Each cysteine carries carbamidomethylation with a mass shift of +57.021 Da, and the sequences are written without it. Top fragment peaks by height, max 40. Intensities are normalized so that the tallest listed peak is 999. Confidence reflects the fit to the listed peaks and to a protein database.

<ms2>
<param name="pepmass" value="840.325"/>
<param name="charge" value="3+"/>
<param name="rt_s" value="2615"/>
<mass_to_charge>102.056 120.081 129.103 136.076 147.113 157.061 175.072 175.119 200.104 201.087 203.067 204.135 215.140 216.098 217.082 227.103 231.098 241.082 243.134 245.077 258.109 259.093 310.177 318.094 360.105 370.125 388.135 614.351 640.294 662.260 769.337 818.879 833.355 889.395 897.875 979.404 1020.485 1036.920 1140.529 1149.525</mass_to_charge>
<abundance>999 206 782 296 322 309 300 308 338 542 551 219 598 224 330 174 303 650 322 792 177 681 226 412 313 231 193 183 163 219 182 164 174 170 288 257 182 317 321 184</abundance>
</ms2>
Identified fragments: 147.113 is y1 | 204.135 is y2 | 1020.485 is y9 | 1149.525 is y10 | 833.355 is y14++ | 897.875 is y15++ | 979.404 is y16++ | 1036.920 is y17++ | 203.067 is b2 | 318.094 is b3 | 129.103 is y1-H2O | 175.072 is a2 | 360.105 is int(DDE) | 370.125 is int(EEE-H2O) | 388.135 is int(EEE) | 102.056 is Imm-E | 136.076 is Imm-Y
Proposed peptide: SDDEDYEEEEEEEEEEATKGK (0.99)
Modifications: none
Chemical formula: C100H147N23O53
Cleavages seen: 10 of 20
Species: Homo sapiens
Measured neutral mass: 2517.953 Da

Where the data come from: The sample comes from Homo sapiens. The sample: material: bladder tissue; method: LC-MS/MS, Q Exactive HF. Digestion protease: trypsin. Fragmentation used: HCD.